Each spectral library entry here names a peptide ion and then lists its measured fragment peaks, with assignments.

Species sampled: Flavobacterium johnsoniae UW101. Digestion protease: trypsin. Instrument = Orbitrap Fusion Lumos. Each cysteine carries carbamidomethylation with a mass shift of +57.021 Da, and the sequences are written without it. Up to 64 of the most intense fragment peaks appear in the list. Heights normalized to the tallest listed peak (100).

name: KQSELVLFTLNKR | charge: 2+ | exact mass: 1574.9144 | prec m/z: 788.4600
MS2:
> 143.184, 10
> 147.111, 11
> 162.915, 10
> 175.118, 33 y1
> 183.148, 37
> 196.902, 9
> 205.096, 14
> 211.143, 57
> 220.537, 10
> 229.908, 10
> 230.239, 12
> 239.149, 15 b2-18
> 240.133, 28 b2-17
> 268.091, 14
> 319.159, 21
> 324.227, 41
> 330.165, 14 int SEL
> 393.150, 12
> 398.138, 14
> 399.194, 14
> 415.144, 44
> 420.187, 12
> 466.228, 100
> 530.337, 14 y4
> 579.311, 58
> 631.385, 31 y5
> 670.703, 14
> 770.405, 33
> 778.453, 45 y6
> 845.479, 14
> 891.535, 81 y7
> 990.603, 70 y8
> 1103.688, 46 y9
> 1144.797, 15
> 1233.734, 17
> 1319.761, 82 y11
> 1447.829, 23 y12
END
ID confidence: near certain

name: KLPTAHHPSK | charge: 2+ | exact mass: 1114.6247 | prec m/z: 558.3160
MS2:
> 106.137, 6
> 114.594, 7
> 115.292, 7
> 121.414, 8
> 127.895, 7
> 129.101, 85 y1-18
> 135.293, 8
> 147.112, 9 y1
> 180.521, 8
> 228.018, 8
> 242.185, 17 b2
> 298.312, 11
> 315.038, 11
> 331.196, 27 y3
> 348.091, 12
> 387.879, 10
> 405.622, 10
> 428.725, 15 y8-18^2
> 437.728, 56 y8^2
> 468.254, 13 y4
> 516.264, 15
> 544.259, 42 int PTAHH
> 676.346, 10 y6
> 823.856, 11
> 874.450, 100 y8
END
ID confidence: near certain

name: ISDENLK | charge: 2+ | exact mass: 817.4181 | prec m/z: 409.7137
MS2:
> 102.054, 4 Imm-E
> 110.070, 22
> 113.070, 3
> 120.080, 5
> 129.101, 23 y1-18
> 130.085, 5 y1-17
> 131.080, 9
> 136.075, 5
> 147.112, 16 y1
> 159.075, 5
> 173.127, 33 a2
> 175.118, 22
> 183.112, 3 b2-18
> 195.086, 6
> 200.138, 5 int NL-28
> 201.122, 13 b2
> 203.065, 12 int SD
> 215.138, 4
> 217.071, 4
> 225.096, 3
> 226.080, 5 int EN-18
> 228.133, 4 int NL
> 235.143, 6
> 242.185, 4 y2-18
> 243.133, 5
> 244.091, 17 int EN
> 245.075, 8 int DE
> 254.148, 3
> 260.195, 18 y2
> 261.133, 3
> 264.167, 6
> 286.186, 4
> 290.159, 4
> 303.212, 5
> 314.096, 4 int SDE-18
> 321.155, 3
> 329.714, 8
> 332.107, 11 int SDE
> 333.085, 4
> 357.211, 8 y3-17
> 359.118, 18 int DEN
> 373.231, 5
> 374.237, 17 y3
> 401.127, 5
> 416.295, 21
> 428.139, 6
> 446.149, 27 int SDEN
> 468.242, 4
> 485.271, 7 y4-18
> 503.279, 25 y4
> 514.212, 4
> 527.326, 3
> 531.238, 10 a5
> 542.206, 6 b5-17
> 545.337, 35
> 559.232, 11 b5
> 566.265, 3
> 618.305, 20 y5
> 635.396, 3
> 658.420, 15
> 687.328, 6 y6-18
> 688.317, 4 y6-17
> 705.337, 100 y6
> 745.452, 7
END
ID confidence: near certain

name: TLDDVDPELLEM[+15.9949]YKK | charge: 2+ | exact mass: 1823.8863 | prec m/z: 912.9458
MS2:
> 181.219, 6
> 187.143, 100 a2
> 215.138, 42 b2
> 227.102, 15 int PE
> 231.059, 12 int DD
> 275.207, 11 y2
> 294.785, 7
> 309.129, 8
> 330.129, 13 int DDV
> 330.164, 19 b3
> 340.185, 10 int PEL
> 342.127, 11 int DPE
> 344.143, 10 int LDD
> 413.165, 8
> 427.177, 8 b4-18
> 438.267, 11 y3
> 445.158, 10 int DDVD
> 445.191, 25 b4
> 482.422, 8
> 511.525, 8
> 521.307, 18 y4-64
> 583.305, 9
> 585.306, 11 y4
> 615.725, 7
> 624.320, 10
> 714.345, 10 y5
> 763.428, 10 y6-64
> 876.518, 15 y7-64
> 1102.606, 60 y9-64
> 1166.601, 34 y9
> 1217.623, 13
> 1281.637, 14 y10
> 1687.412, 10
END
ID confidence: near certain